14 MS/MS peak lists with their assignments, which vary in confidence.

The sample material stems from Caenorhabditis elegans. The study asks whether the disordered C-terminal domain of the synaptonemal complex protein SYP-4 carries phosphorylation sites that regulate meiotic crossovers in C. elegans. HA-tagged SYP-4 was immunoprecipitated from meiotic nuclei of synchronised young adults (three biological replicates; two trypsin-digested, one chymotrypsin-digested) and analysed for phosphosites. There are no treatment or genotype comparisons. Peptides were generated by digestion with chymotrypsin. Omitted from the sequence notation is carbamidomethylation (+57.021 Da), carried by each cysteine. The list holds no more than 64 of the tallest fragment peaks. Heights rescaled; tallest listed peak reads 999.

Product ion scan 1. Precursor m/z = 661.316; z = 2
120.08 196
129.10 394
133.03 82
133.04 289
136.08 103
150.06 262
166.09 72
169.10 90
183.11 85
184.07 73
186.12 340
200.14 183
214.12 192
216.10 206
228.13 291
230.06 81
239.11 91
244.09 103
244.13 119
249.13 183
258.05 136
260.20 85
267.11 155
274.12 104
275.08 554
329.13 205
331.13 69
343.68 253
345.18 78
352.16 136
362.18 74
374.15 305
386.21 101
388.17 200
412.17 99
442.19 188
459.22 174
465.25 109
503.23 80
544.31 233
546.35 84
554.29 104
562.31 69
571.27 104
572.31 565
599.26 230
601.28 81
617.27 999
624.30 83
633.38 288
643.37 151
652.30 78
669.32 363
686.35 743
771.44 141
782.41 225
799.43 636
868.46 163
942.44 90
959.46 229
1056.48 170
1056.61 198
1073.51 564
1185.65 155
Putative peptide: KDTNINICNVM - 0.99
Modified residues: only the fixed ones | Bond coverage: 9 of 10 | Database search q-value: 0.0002 | Cleavage: one end was not made by the enzyme
Fragment annotation:
686.35,b6
799.43,b7
572.31,b5
1073.51,b9
669.32,b6-NH3
374.15,int(CNV)
133.04,Imm-C(cam)
150.06,y1
343.68,b6++
544.31,a5
959.46,b8
782.41,b7-NH3
388.17,int(NIC)
442.19,b4-NH3
249.13,y2
459.22,b4
1056.48,b9-NH3
771.44,a7
244.13,b2
554.29,b5-H2O
942.44,b8-NH3
345.18,b3
331.13,int(DTN)

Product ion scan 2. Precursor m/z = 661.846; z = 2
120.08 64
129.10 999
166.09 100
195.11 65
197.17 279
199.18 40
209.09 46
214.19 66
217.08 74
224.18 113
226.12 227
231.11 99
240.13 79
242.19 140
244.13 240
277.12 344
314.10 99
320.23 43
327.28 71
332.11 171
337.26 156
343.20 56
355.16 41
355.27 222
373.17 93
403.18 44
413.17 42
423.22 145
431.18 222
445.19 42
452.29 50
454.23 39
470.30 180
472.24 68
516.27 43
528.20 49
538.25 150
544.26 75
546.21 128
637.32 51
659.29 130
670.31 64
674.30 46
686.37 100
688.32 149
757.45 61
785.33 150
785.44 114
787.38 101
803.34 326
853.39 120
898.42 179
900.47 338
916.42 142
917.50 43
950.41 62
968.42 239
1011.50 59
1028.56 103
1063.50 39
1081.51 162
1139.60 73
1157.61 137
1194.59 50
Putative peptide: KLIN(deam)SEVDKEF - 0.99
Modified residues: deamidation on N4 | Bond coverage: 9 of 10 | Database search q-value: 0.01 | Protein's organism: Caenorhabditis elegans
Fragment annotation:
277.12,y2-H2O
900.47,b8
244.13,int(DK)
968.42,y8
355.27,b3
431.18,int(N(deam)SEV)
470.30,b4
332.11,int(N(deam)SE)
1081.51,y9
337.26,b3-H2O
538.25,y4
423.22,y3
242.19,b2
1157.61,b10
853.39,y7
785.44,b7
224.18,b2-H2O
1028.56,b9
686.37,b6
166.09,y1
314.10,int(N(deam)SE-H2O)
373.17,int(DKE)
217.08,int(SE)
1139.60,b10-H2O
327.28,a3
472.24,int(EVDK)
214.19,a2
120.08,Imm-F
950.41,y8-H2O
757.45,a7
343.20,int(VDK)
637.32,y5
1194.59,y10
452.29,b4-H2O
445.19,int(IN(deam)SE)
355.16,int(DKE-H2O)
1063.50,y9-H2O

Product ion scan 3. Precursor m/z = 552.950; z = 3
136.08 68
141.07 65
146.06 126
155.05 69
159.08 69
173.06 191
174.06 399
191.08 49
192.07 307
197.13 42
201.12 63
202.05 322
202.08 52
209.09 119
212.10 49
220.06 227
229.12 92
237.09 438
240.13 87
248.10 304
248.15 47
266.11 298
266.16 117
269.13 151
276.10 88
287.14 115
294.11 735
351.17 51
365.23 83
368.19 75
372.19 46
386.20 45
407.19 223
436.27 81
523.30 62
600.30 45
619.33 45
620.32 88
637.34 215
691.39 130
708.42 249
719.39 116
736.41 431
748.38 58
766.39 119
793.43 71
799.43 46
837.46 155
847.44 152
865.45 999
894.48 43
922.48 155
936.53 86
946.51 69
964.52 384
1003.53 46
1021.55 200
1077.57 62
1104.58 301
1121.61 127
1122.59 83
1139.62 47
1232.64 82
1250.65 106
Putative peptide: HKVASNVEVGTQLGW(diox) - 0.90
Modified residues: dioxidation on W15 | Bond coverage: 13 of 14 | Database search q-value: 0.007 | Protein's organism: Caenorhabditis elegans
Fragment annotation:
865.45,b8
294.11,y2
237.09,y1
736.41,b7
964.52,b9
1104.58,b11-H2O
708.42,a7
407.19,y3
637.34,b6
1021.55,b10
837.46,a8
847.44,b8-H2O
269.13,int(GTQ-H2O)
266.16,b2
719.39,b7-NH3
287.14,int(GTQ)
1250.65,b12
229.12,int(VE)
276.10,y2-H2O
620.32,b6-NH3
936.53,a9
365.23,b3
1122.59,b11
1232.64,b12-H2O
436.27,b4
159.08,int(AS)
946.51,b9-H2O
141.07,int(AS-H2O)
201.12,int(VE-CO)
523.30,b5
202.08,int(SN)
248.15,b2-H2O
1003.53,b10-H2O
372.19,int(VASN)
386.20,int(VGTQ)
619.33,b6-H2O

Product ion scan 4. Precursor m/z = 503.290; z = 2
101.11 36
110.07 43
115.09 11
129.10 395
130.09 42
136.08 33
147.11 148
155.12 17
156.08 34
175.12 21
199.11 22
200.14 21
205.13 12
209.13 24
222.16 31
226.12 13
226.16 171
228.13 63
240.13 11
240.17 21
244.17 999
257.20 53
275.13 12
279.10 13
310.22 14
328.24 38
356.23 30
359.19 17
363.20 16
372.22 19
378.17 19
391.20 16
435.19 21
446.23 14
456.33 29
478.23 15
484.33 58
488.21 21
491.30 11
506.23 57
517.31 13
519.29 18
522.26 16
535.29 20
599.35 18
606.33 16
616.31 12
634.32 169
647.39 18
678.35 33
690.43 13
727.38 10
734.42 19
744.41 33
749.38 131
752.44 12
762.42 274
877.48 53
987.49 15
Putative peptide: KKAGVYDPK - 0.99
Modified residues: none | Bond coverage: 7 of 8 | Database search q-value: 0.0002 | Protein's organism: Caenorhabditis elegans | Cleavage: one end was not made by the enzyme
Fragment annotation:
244.17,y2
129.10,y1-H2O
762.42,b7
226.16,y2-H2O
147.11,y1
749.38,y7
228.13,int(AGV)
484.33,b5
257.20,b2
877.48,y8
130.09,y1-NH3
328.24,b3
101.11,a1
136.08,Imm-Y
678.35,y6
744.41,b7-H2O
356.23,int(KAGV)
456.33,a5
240.17,b2-NH3
200.14,int(KA)
435.19,int(GVYD)
734.42,a7
378.17,int(VYD)
647.39,b6
359.19,y3
391.20,int(AGVY)
522.26,y4
310.22,b3-H2O
279.10,int(YD)

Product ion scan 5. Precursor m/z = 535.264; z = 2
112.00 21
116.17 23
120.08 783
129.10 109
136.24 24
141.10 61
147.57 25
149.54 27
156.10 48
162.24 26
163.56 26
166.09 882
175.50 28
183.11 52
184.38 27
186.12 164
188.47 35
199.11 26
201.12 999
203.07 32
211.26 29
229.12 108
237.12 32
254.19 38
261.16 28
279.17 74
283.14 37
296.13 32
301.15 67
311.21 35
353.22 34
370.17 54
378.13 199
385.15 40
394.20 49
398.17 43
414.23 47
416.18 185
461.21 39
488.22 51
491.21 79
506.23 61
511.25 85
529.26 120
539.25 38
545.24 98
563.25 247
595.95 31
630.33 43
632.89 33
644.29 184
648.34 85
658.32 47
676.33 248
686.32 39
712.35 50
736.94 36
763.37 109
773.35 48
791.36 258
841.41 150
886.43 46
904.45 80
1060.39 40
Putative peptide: DIGKDDFLF - 0.99
Modified residues: none | Bond coverage: 6 of 8 | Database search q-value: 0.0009 | Protein's organism: Caenorhabditis elegans | Cleavage: one end was not made by the enzyme
Fragment annotation:
201.12,a2
166.09,y1
120.08,Imm-F
791.36,b7
378.13,int(DDF)
416.18,int(GKDD)
644.29,b6
186.12,int(GK)
841.41,y7
529.26,b5
763.37,a7
229.12,b2
511.25,b5-H2O
904.45,b8
491.21,int(DDFL)
279.17,y2
301.15,int(GKD)
506.23,int(KDDF)
773.35,b7-H2O
414.23,b4
886.43,b8-H2O
261.16,y2-H2O
199.11,b4-NH3++

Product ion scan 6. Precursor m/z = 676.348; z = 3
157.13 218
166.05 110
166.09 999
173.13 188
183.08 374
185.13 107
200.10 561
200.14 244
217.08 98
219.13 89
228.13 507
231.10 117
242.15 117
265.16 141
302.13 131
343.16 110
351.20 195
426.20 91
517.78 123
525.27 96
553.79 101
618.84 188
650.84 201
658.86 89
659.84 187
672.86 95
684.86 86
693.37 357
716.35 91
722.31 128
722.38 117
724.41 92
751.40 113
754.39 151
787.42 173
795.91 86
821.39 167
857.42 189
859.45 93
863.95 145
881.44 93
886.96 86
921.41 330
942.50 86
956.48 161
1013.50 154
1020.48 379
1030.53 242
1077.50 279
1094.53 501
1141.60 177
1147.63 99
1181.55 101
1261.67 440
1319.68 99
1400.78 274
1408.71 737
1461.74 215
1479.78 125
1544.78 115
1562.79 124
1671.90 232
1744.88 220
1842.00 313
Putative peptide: AQTTM(ox)RSEVGKINLDTVF as its M+1 isotope - 0.90
Modified residues: oxidation on M5 | Bond coverage: 7 of 17 | Protein's organism: Caenorhabditis elegans
Fragment annotation:
166.09,y1
200.10,b2
1020.48,b9
183.08,b2-NH3
921.41,b8
1077.50,b10
650.84,b12-H2O++
857.42,b8-CH4SO
659.84,b12++
1141.60,b11-CH4SO
956.48,b9-CH4SO
1013.50,b10-CH4SO
265.16,y2
343.16,int(NLD)
881.44,b16++

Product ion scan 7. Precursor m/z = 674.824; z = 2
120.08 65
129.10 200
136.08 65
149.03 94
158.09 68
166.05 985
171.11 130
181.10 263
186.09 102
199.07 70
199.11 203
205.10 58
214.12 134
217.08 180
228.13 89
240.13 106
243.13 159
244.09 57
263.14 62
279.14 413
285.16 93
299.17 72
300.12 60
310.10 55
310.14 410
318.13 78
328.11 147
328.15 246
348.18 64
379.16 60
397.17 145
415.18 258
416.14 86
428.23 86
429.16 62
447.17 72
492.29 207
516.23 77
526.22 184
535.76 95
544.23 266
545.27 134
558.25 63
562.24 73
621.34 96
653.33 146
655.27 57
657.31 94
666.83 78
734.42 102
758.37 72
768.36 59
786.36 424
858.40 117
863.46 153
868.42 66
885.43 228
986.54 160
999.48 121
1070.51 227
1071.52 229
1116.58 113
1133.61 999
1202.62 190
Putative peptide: KEADNDIVNAIM(ox) - 0.99
Modified residues: oxidation on M12 | Bond coverage: 6 of 11 | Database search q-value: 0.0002 | Protein's organism: Caenorhabditis elegans | Cleavage: one end was not made by the enzyme
Fragment annotation:
166.05,y1
786.36,b7
279.14,y2
1071.52,b10 M+1
885.43,b8
1070.51,b10
999.48,b9
240.13,b2-H2O
535.76,b10++
285.16,int(VNA)
416.14,int(ADND)
299.17,int(NAI)
758.37,a7
558.25,b5
768.36,b7-H2O
655.27,b6-H2O

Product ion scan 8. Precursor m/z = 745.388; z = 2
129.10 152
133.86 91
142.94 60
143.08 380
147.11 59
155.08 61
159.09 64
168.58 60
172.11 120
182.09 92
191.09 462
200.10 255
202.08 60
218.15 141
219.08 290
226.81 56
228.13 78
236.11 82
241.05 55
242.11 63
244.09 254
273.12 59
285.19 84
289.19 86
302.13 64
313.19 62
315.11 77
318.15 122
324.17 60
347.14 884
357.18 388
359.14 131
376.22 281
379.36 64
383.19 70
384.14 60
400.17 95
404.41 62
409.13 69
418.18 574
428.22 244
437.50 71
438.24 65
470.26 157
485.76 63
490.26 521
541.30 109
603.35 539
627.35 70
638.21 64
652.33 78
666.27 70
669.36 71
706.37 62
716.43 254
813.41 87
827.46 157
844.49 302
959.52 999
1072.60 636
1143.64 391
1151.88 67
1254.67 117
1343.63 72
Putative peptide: SMQAIDQIINSAAK - 0.99
Modified residues: none | Bond coverage: 12 of 13 | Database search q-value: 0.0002 | Protein's organism: Caenorhabditis elegans | Cleavage: one end was not made by the enzyme
Fragment annotation:
959.52,y9
347.14,b3
1072.60,y10
418.18,b4
603.35,y6
490.26,y5
191.09,a2
1143.64,y11
357.18,int(IDQ)
143.08,int(AA)
844.49,y8
219.08,b2
376.22,y4
200.10,int(QA)
716.43,y7
244.09,int(DQ)
428.22,int(QAID)
827.46,y8-NH3
470.26,int(IDQI)
129.10,y1-H2O
218.15,y2
172.11,int(QA-CO)
1254.67,y12-NH3
400.17,b4-H2O
289.19,y3
228.13,int(IN)
627.35,y12-H2O++
313.19,int(QAI)
202.08,int(NS)
147.11,y1
273.12,int(NSA)

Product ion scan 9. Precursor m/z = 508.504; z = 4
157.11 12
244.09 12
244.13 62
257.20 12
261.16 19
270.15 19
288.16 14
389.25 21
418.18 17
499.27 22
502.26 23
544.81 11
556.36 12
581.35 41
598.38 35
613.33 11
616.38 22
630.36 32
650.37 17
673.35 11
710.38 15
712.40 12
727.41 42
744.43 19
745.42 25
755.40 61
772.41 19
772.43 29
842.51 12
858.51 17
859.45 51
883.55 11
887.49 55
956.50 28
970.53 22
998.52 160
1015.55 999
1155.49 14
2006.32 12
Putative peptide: NGKHSNEM(ox)TGTIENIKKN - 0.90
Modified residues: oxidation on M8 | Bond coverage: 5 of 17 | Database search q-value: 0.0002 | Protein's organism: Caenorhabditis elegans | Cleavage: one end was not made by the enzyme
Fragment annotation:
244.13,y2-NH3
727.41,y6-H2O
745.42,y6
616.38,y5
389.25,y3
261.16,y2
858.51,y7
1155.49,b11-H2O

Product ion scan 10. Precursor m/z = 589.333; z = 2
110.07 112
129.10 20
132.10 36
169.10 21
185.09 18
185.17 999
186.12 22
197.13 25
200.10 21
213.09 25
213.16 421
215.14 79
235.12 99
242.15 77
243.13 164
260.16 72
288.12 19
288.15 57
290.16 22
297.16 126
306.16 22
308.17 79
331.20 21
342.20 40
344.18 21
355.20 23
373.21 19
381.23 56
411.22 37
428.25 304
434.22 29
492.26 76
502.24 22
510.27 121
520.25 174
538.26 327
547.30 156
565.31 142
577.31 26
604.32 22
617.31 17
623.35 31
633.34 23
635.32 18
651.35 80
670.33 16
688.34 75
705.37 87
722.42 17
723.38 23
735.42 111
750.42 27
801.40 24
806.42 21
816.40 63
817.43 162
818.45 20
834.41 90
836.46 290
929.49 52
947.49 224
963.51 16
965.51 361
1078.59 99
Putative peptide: VLETGIHPAQL - 0.99
Modified residues: none | Bond coverage: 9 of 10 | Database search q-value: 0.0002 | Protein's organism: Caenorhabditis elegans | Cleavage: one end was not made by the enzyme
Fragment annotation:
185.17,a2
213.16,b2
965.51,y9
428.25,y4
836.46,y8
947.49,y9-H2O
243.13,y2-NH3
565.31,y5
297.16,int(PAQ)
110.07,Imm-H
735.42,y7
1078.59,y10
235.12,int(HP)
308.17,int(GIH)
242.15,y2-H2O
260.16,y2
342.20,b3
411.22,y4-NH3
132.10,y1
434.22,int(HPAQ)
750.42,b7
306.16,int(HPA)
344.18,int(LET)
331.20,y3
200.10,int(AQ)
169.10,int(PA)
818.45,y8-H2O
288.12,int(ETG)
722.42,a7

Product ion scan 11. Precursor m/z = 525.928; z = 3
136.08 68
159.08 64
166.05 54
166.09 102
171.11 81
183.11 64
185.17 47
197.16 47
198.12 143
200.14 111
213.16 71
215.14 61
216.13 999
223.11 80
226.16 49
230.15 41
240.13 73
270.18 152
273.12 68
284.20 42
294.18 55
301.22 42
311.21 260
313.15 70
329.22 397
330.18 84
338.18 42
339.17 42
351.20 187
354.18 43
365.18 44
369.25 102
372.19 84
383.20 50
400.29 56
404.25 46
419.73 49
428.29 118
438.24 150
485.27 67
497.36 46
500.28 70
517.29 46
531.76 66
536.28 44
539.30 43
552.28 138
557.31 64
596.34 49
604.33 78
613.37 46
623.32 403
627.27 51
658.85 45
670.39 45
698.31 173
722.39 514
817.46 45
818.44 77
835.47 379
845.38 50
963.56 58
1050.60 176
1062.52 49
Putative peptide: SAQNIEDGPKIEKM(ox) - 0.55
Fragment annotation:
818.44,y7
531.76,y9++
159.08,b2
166.05,y1
1062.52,y9
536.28,y4
230.15,y2-CH4SO

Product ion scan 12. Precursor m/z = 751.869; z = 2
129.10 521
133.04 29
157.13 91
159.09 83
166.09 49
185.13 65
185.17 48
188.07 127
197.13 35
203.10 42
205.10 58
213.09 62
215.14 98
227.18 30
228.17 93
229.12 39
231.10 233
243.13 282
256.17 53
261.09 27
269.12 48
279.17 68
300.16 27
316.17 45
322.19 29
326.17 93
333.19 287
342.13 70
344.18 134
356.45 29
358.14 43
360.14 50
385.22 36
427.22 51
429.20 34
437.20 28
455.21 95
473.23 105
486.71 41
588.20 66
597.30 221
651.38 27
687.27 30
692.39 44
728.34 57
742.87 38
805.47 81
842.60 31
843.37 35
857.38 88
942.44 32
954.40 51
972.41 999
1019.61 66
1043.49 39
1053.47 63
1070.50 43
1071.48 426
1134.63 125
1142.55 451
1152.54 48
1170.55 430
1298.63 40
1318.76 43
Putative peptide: ERVPDMEDVVKW - 0.99
Modified residues: none | Bond coverage: 8 of 11 | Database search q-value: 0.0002 | Cleavage: one end was not made by the enzyme
Fragment annotation:
972.41,b8
1142.55,a10
1170.55,b10
1071.48,b9
333.19,y2
597.30,b5
228.17,int(VK)
857.38,b7
159.09,Imm-W
588.20,int(PDMED)
1053.47,b9-H2O
213.09,int(PD)
205.10,y1
728.34,b6
954.40,b8-H2O
1152.54,b10-H2O
269.12,b2-NH3
316.17,y2-NH3
486.71,b8++
1298.63,b11
742.87,parent-H2O++
385.22,b3
197.13,int(VP)
429.20,b7++
687.27,int(PDMEDV)
261.09,int(ME)

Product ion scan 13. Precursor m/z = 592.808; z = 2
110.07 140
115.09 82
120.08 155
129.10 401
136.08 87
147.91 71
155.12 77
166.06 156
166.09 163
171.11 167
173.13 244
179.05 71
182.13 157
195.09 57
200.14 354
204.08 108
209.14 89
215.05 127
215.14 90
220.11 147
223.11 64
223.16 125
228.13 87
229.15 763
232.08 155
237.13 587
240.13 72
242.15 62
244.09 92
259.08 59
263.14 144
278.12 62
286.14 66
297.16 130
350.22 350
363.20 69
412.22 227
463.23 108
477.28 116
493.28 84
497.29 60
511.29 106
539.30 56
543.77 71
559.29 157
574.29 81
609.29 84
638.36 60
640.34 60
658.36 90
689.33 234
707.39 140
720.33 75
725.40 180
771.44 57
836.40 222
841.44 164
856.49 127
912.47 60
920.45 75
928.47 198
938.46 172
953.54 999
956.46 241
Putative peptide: ACPPRSSISPL - 0.70
Fragment annotation:
953.54,y9
229.15,y2
956.46,b9
928.47,a9
938.46,b9-H2O
232.08,b2
856.49,y8
477.28,y9++
204.08,a2
638.36,int(PPRSSI)

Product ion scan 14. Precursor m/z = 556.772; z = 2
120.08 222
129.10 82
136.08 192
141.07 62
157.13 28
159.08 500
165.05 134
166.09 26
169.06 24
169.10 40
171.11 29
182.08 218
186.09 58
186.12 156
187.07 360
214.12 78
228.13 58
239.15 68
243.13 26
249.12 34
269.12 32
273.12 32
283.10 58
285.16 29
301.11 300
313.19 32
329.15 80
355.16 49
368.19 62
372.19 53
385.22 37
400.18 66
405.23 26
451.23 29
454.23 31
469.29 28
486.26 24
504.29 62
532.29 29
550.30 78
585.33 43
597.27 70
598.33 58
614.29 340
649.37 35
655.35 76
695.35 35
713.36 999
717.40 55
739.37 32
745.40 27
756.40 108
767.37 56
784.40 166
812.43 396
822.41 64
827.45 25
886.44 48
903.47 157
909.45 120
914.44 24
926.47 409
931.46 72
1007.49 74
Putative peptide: DANVVREFY - 0.99
Modified residues: none | Bond coverage: 7 of 8 | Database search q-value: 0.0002 | Protein's organism: Caenorhabditis elegans | Cleavage: one end was not made by the enzyme
Fragment annotation:
713.36,y5
159.08,a2
926.47,y7
812.43,y6
187.07,b2
614.29,y4
301.11,b3
120.08,Imm-F
182.08,y1
136.08,Imm-Y
784.40,b7
903.47,a8
186.12,int(NV-CO)
909.45,y7-NH3
756.40,a7
329.15,y2
214.12,int(NV)
655.35,b6
931.46,b8
597.27,y4-NH3
400.18,b4
186.09,int(AN)
283.10,b3-H2O
767.37,b7-NH3
372.19,a4
385.22,int(VRE)
695.35,y5-H2O
313.19,int(NVV)
273.12,a3
285.16,int(ANV)
532.29,int(VREF)
469.29,int(NVVR)
169.06,b2-H2O
914.44,b8-NH3